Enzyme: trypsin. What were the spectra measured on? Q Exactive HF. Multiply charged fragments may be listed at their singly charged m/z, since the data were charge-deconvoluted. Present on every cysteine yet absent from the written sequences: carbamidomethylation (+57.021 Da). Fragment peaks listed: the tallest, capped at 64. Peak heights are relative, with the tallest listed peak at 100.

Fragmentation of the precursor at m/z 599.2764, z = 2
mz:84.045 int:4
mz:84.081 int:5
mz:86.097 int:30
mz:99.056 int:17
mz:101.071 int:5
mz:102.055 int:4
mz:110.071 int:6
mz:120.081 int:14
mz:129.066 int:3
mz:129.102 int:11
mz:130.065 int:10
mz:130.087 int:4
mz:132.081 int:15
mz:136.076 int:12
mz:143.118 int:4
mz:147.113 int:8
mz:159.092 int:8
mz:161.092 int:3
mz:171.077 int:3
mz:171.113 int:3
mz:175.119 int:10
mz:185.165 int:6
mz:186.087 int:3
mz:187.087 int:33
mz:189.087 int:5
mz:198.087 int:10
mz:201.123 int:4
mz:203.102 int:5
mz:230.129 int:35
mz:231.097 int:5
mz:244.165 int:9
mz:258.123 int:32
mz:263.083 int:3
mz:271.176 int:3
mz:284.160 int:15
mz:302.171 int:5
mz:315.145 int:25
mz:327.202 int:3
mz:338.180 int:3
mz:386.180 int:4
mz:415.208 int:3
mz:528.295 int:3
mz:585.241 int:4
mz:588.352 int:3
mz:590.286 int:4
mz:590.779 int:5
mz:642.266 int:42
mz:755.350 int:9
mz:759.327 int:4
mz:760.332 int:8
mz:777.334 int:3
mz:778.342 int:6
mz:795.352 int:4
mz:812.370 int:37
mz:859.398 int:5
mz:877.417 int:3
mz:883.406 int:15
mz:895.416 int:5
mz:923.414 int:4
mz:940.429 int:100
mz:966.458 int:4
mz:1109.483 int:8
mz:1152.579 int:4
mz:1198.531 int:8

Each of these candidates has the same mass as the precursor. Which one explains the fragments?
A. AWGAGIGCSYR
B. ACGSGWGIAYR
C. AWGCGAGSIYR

Option A. How many b and y ions does each candidate match? 11 for A, 2 for B and 6 for C.

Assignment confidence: 99%
Labelled peaks: 86.097 [imm. L/I], 101.071 [int GA-CO], 129.066 [int GA], 136.076 [imm. Y], 143.118 [int GI-CO], 159.092 [imm. W], 171.113 [int GI], 175.119 [y1], 186.087 [int GAG], 230.129 [a2], 258.123 [b2], 315.145 [b3], 338.180 [y2], 386.180 [b4], 585.241 [y4], 642.266 [y5], 755.350 [y6], 812.370 [y7], 883.406 [y8], 940.429 [y9], 1109.483 [y10-NH3]